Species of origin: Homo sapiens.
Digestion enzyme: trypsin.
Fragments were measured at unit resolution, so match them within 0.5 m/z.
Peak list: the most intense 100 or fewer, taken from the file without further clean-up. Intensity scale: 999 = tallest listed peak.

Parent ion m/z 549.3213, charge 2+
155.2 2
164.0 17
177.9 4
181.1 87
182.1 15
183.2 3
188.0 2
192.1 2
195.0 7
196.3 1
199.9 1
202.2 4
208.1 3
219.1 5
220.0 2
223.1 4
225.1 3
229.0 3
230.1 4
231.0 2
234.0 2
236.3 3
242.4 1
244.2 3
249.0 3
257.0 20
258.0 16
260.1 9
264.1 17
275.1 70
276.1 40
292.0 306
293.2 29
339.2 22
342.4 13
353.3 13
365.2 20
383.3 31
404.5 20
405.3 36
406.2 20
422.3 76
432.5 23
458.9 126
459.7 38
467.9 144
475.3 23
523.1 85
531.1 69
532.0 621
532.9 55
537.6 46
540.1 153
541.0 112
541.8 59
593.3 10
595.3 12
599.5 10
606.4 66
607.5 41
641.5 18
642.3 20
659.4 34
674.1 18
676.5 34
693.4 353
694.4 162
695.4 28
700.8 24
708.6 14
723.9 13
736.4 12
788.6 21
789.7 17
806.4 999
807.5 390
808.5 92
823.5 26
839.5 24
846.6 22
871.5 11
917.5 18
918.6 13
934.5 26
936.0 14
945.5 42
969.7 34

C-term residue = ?
Lysine, symbol K.

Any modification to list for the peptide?
No modification to report.

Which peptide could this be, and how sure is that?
{"YQLSAIFKK": "99%"}

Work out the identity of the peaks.
422.3: y(3)+
606.4: y(5)+
693.4: y(6)+
806.4: y(7)+
467.9: y(8)++
292.0: b(2)+
823.5: b(7)+
788.6: y(7)-H2O+
458.9: y(8)-H2O++
475.3: b(4)-NH3+
659.4: b(6)-NH3+
540.1: precursor-H2O++
694.4: y(6)+ iso1
807.5: y(7)+ iso1

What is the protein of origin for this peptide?
Transformation/transcription domain-associated protein (TRRAP, Q9Y4A5), residues 462 to 470.

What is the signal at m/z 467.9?
The ion y(8)++ gives the peak at m/z 467.9; it corresponds to the last 8 residues (QLSAIFKK), charge 2+.

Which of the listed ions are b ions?
b2 and b7.

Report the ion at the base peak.
Ion: y(7)+. m/z: 806.4. Corresponds to the last 7 residues (LSAIFKK), charge 1+.